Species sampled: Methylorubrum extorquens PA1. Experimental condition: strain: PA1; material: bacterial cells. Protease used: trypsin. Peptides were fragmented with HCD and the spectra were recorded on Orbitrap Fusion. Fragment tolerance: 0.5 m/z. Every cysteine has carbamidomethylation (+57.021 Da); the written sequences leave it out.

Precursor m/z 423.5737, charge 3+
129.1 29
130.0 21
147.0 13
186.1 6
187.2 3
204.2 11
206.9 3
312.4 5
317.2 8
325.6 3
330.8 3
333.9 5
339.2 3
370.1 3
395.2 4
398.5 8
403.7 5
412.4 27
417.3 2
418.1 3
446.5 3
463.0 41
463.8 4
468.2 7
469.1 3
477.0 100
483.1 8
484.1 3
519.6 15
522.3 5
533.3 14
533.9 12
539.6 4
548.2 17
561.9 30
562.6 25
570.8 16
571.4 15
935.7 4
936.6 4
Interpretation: VRRPNAEELGK
Confidence in the match: confident, 99%
Mods: none
Formula: C53H93N19O17
Explained intensity: 51%
Bond coverage: 6 of 10
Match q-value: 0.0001
Precursor neutral mass: 1267.699 Da
Fragment annotation:
129.1 y1-H2O+ or b2++
147.0 y1+
186.1 y2-H2O+
204.2 y2+
206.9 b3++
312.4 b5++
317.2 y3+
395.2 b3-NH3+
412.4 b3+ or b7++
446.5 y4+
477.0 b8++
533.3 b9++
561.9 b10++